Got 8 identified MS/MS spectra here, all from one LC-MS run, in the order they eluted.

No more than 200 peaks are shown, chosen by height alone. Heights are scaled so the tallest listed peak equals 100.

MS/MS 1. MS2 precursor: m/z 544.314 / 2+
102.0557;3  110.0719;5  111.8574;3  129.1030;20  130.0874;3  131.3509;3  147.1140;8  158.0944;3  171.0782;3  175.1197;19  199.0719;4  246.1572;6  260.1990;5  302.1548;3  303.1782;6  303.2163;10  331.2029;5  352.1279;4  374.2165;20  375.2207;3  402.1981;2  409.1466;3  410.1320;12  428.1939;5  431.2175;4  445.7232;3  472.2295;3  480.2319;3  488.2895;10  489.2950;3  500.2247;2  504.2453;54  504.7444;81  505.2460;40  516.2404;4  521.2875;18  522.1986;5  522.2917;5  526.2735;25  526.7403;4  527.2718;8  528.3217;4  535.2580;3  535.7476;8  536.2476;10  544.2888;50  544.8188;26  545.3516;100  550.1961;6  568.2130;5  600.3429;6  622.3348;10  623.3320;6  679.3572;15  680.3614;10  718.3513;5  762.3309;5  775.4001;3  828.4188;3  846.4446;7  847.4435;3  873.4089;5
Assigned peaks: 129.1030 y1-H2O; 130.0874 y1-NH3; 147.1140 y1; 260.1990 y2; 374.2165 y3-NH3; 375.2207 y3-NH3 13C; 488.2895 y4; 489.2950 y4 13C; 600.3429 b5; 718.3513 y6; 846.4446 y7; 847.4435 y7 13C
Peptide: KIKDDPMLK 0.90
Elemental formula: C48H86N12O14S

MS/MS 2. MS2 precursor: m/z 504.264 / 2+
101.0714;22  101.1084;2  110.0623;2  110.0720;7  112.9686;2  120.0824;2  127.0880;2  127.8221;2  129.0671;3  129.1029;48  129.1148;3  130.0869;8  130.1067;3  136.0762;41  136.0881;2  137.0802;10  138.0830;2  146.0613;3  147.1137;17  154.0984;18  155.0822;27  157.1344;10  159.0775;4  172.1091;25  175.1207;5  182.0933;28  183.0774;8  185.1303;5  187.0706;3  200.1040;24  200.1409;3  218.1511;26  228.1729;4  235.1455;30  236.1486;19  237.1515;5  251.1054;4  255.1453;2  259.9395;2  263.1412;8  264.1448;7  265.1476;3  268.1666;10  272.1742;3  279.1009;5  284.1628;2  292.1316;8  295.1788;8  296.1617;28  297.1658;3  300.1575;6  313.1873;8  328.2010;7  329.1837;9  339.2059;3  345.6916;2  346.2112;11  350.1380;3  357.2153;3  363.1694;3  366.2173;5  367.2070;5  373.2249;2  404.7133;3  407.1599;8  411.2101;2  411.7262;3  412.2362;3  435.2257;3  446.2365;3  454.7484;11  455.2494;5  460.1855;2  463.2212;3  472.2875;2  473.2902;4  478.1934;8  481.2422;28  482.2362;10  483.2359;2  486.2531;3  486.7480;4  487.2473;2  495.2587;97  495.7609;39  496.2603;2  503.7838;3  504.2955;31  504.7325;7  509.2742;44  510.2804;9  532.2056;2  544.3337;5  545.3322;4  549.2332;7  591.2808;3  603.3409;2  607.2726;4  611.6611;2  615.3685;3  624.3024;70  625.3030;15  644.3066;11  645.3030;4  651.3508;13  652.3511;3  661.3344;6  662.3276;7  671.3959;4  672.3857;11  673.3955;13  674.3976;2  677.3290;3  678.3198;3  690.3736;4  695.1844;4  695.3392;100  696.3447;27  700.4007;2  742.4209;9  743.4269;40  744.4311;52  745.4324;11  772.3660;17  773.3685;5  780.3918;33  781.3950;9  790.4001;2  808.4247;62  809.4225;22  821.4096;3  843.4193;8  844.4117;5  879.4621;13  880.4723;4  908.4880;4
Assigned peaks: 101.0714 a1; 101.1084 immonium K; 129.1029 y1-H2O; 130.0869 y1-NH3; 130.1067 y1-H2O 13C; 136.0762 immonium Y; 137.0802 immonium Y 13C; 138.0830 immonium Y 13C2; 147.1137 y1; 157.1344 AL-CO internal; 159.0775 AD-CO internal; 172.1091 a2; 182.0933 b2-H2O; 183.0774 b2-NH3; 185.1303 AL internal; 187.0706 AD internal; 200.1040 b2; 200.1409 y2-H2O; 218.1511 y2; 251.1054 DY-CO internal; 279.1009 DY internal; 292.1316 YQ internal; 295.1788 b3-H2O; 296.1617 b3-NH3; 297.1658 b3-NH3 13C; 300.1575 LAD internal; 313.1873 b3; 328.2010 y3-H2O; 329.1837 y3-NH3; 346.2112 y3; 350.1380 ADY internal; 363.1694 YQA internal; 366.2173 b4-H2O; 404.7133 y7 2+; 407.1599 DYQ internal; 463.2212 LADY internal; 478.1934 ADYQ internal; 481.2422 b5-H2O; 495.2587 p-H2O 2+; 495.7609 p-H2O 2+ 13C; 496.2603 p-H2O 2+ 13C2; 509.2742 y4; 510.2804 y4 13C; 607.2726 y5-NH3; 624.3024 y5; 625.3030 y5 13C; 644.3066 b6-H2O; 677.3290 y6-H2O; 678.3198 y6-NH3; 695.3392 y6; 696.3447 y6 13C; 772.3660 b7-H2O; 773.3685 b7-H2O 13C; 808.4247 y7; 809.4225 y7 13C; 879.4621 y8; 880.4723 y8 13C
Peptide: QALADYQAK 0.99
Elemental formula: C44H70N12O15

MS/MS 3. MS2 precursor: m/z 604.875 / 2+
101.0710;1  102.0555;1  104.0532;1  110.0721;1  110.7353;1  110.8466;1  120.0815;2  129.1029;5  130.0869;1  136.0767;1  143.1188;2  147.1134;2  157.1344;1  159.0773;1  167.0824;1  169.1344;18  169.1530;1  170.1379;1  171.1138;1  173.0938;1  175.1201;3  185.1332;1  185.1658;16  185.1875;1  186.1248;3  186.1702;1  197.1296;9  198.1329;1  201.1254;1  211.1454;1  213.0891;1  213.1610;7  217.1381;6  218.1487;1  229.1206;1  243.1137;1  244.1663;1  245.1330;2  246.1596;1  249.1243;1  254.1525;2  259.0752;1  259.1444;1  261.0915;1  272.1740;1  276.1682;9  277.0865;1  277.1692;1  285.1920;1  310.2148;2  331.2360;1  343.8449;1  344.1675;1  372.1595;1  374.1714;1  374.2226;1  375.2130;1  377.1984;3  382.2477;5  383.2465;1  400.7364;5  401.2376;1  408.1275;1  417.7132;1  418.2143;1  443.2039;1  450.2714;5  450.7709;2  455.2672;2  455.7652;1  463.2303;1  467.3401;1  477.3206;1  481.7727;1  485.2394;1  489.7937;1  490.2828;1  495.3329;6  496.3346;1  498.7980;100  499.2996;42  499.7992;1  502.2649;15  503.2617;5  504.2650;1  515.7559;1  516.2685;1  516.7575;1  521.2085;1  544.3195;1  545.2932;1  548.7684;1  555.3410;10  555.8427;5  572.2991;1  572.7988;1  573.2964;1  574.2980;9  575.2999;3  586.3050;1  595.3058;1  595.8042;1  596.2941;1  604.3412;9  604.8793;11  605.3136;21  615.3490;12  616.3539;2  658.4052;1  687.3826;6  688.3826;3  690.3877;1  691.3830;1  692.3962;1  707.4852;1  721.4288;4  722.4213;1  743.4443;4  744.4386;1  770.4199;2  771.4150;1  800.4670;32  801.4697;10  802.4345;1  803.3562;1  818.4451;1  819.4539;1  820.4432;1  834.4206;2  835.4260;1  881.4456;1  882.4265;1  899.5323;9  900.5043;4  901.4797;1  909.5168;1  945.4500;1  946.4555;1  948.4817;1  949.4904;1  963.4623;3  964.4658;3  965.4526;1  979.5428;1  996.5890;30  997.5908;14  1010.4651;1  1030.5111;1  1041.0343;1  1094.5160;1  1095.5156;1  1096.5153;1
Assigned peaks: 102.0555 immonium E; 169.1344 PV-CO internal; 170.1379 PV-CO internal 13C; 175.1201 y1; 185.1658 a2; 186.1248 GK internal; 186.1702 a2 13C; 197.1296 PV internal; 198.1329 PV internal 13C; 211.1454 LP internal; 213.1610 b2; 254.1525 PVG internal; 259.1444 y2-NH3; 276.1682 y2; 277.1692 y2 13C; 285.1920 VGK internal; 310.2148 b3; 382.2477 PVGK internal; 400.7364 y7 2+; 401.2376 y7 2+ 13C; 450.2714 y8 2+; 450.7709 y8 2+ 13C; 485.2394 y4-NH3; 489.7937 y9-H2O 2+; 490.2828 y9-NH3 2+; 495.3329 PVGKL internal; 496.3346 PVGKL internal 13C; 498.7980 y9 2+; 499.2996 y9 2+ 13C; 499.7992 y9 2+ 13C2; 502.2649 y4; 555.3410 y10 2+; 555.8427 y10 2+ 13C; 604.8793 p 2+; 615.3490 y5; 616.3539 y5 13C; 707.4852 b7; 743.4443 y6; 800.4670 y7; 801.4697 y7 13C; 899.5323 y8; 996.5890 y9; 997.5908 y9 13C
Peptide: VLPVGKLPETR 0.99
Elemental formula: C55H97N15O15

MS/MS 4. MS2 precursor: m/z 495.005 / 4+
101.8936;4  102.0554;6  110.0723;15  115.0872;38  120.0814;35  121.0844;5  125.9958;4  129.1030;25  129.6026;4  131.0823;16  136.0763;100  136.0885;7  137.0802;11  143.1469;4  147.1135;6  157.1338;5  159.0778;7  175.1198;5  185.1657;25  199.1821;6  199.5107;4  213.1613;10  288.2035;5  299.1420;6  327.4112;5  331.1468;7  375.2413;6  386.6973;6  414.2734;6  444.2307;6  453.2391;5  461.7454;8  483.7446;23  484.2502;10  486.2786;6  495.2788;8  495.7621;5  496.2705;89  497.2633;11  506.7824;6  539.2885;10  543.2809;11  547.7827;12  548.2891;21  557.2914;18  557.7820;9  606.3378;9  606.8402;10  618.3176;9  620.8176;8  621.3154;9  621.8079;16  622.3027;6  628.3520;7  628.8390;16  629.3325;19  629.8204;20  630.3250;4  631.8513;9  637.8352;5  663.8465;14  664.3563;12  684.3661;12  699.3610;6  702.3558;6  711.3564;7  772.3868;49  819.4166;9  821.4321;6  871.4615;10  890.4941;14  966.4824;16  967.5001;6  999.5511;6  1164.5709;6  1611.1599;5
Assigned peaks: 102.0554 immonium E; 110.0723 immonium H; 129.1030 y1-H2O; 136.0763 immonium Y; 137.0802 immonium Y 13C; 147.1135 y1; 331.1468 b3; 444.2307 b4; 453.2391 y8-NH3 2+; 461.7454 y8 2+; 497.2633 y9 2+; 547.7827 y10 2+; 684.3661 y6; 821.4321 y7; 966.4824 b8-H2O
Peptide: QMALLYYTATHSAEHLK 0.99
Elemental formula: C89H137N23O26S

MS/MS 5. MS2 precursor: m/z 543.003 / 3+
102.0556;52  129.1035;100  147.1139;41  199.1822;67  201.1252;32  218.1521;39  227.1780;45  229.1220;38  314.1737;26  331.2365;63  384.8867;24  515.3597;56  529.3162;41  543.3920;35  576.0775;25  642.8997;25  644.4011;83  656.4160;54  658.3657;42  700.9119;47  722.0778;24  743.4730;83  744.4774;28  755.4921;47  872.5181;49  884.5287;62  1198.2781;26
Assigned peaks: 102.0556 immonium E; 129.1035 y1-H2O; 147.1139 y1; 199.1822 a2; 201.1252 y2-NH3; 218.1521 y2; 227.1780 b2; 229.1220 VE internal; 314.1737 EAI internal; 331.2365 y3; 515.3597 y5; 644.4011 y6; 656.4160 b6; 700.9119 y13 2+; 743.4730 y7; 744.4774 y7 13C; 755.4921 b7; 872.5181 y8; 884.5287 b8
Peptide: LIKPFGVEVEAILAK 0.99
Elemental formula: C78H131N17O20

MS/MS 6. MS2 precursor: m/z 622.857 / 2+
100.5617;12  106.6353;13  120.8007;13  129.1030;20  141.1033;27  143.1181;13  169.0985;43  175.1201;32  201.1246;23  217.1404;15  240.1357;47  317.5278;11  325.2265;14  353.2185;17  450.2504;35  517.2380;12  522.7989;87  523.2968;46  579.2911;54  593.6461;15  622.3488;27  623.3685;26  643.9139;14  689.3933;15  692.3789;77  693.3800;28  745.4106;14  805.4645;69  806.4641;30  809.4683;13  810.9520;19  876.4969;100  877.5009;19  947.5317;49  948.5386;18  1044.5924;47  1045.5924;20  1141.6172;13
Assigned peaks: 141.1033 PA-CO internal; 169.0985 PA internal; 175.1201 y1; 201.1246 b2; 240.1357 PAA internal; 353.2185 PAAL internal; 450.2504 y4; 522.7989 y10 2+; 523.2968 y10 2+ 13C; 579.2911 y5; 692.3789 y6; 693.3800 y6 13C; 805.4645 y7; 806.4641 y7 13C; 876.4969 y8; 877.5009 y8 13C; 947.5317 y9; 948.5386 y9 13C; 1044.5924 y10; 1045.5924 y10 13C
Peptide: LSPAALLEGFAR 0.99
Elemental formula: C57H93N15O16

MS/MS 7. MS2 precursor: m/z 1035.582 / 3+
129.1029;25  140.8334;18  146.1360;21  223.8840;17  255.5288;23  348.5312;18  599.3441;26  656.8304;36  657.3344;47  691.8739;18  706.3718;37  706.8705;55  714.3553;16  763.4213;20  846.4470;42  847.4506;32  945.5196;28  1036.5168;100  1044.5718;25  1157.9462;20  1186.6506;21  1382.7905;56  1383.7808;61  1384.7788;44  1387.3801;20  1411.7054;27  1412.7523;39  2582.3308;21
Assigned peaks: 129.1029 y1-H2O; 599.3441 b5; 656.8304 b12 2+; 657.3344 b12 2+ 13C; 706.3718 b13 2+; 706.8705 b13 2+ 13C; 846.4470 y8; 847.4506 y8 13C; 945.5196 y9; 1044.5718 y10; 1186.6506 y12; 1382.7905 y14; 1411.7054 b13
Peptide: KIEDLPEGLDMAVIVVPVAAVVPSMEALAK 0.90
Elemental formula: C140H238N32O42S2

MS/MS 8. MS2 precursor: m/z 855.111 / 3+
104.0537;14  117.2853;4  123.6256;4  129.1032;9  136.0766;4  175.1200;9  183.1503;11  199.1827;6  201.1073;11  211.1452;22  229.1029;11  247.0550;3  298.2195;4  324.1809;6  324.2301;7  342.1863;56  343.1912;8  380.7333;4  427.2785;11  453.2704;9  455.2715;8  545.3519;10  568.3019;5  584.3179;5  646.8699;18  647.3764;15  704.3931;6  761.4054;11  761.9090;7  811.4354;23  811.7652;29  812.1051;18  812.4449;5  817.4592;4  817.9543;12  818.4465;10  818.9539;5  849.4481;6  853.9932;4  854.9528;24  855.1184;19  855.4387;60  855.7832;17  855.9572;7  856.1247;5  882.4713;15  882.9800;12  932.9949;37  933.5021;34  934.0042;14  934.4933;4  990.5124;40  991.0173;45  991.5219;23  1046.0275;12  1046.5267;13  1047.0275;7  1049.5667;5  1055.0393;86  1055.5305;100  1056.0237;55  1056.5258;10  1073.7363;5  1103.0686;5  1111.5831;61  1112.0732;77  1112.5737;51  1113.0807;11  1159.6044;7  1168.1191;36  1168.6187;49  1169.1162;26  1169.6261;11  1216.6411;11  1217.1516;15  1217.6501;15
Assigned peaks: 104.0537 immonium M; 136.0766 immonium Y; 175.1200 y1; 183.1503 PL-CO internal; 201.1073 a2; 211.1452 PL internal; 229.1029 b2; 324.1809 b3-H2O; 324.2301 PLI internal; 342.1863 b3; 343.1912 b3 13C; 427.2785 a4; 453.2704 PLIE internal; 455.2715 b4; 545.3519 y4; 568.3019 PLIED internal; 584.3179 b5; 646.8699 y11 2+; 647.3764 y11 2+ 13C; 704.3931 y12 2+; 761.4054 y13 2+; 761.9090 y13 2+ 13C; 811.4354 y21 3+; 811.7652 y21 3+ 13C; 812.1051 y21 3+ 13C2; 812.4449 y21 3+ 13C3; 817.9543 y14 2+; 849.4481 p-NH3 3+; 855.1184 p 3+; 882.4713 y15 2+; 882.9800 y15 2+ 13C; 932.9949 y16 2+; 933.5021 y16 2+ 13C; 934.0042 y16 2+ 13C2; 990.5124 y17 2+; 991.0173 y17 2+ 13C; 991.5219 y17 2+ 13C2; 1046.0275 y18-H2O 2+; 1046.5267 y18-H2O 2+ 13C; 1047.0275 y18-H2O 2+ 13C2; 1055.0393 y18 2+; 1103.0686 y19-NH3 2+; 1111.5831 y19 2+; 1159.6044 y20-NH3 2+; 1168.1191 y20 2+; 1168.6187 y20 2+ 13C; 1169.1162 y20 2+ 13C2; 1169.6261 y20 2+ 13C3; 1216.6411 y21 2+; 1217.1516 y21 2+ 13C; 1217.6501 y21 2+ 13C2
Peptide: MPLIEDTEINDYVTGLVDRLTR 0.99
Elemental formula: C111H183N29O38S

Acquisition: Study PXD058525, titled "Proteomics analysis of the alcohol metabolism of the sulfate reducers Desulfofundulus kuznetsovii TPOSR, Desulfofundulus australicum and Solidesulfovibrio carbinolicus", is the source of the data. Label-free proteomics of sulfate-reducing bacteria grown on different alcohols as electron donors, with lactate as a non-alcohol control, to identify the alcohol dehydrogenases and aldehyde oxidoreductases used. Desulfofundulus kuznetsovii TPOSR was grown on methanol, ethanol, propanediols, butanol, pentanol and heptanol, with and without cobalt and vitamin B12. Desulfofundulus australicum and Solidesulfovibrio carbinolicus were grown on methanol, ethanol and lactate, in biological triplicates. Experimental condition: material: cells; genotype: wild type; treatment: electron donor: methanol; dose: 20 mM; medium: sulfate basal medium with cobalt and vitamin B12; time: mid-exponential phase. Enzyme used for proteolysis: trypsin. Mass spectrometer Orbitrap Exploris 480, fragmentation HCD.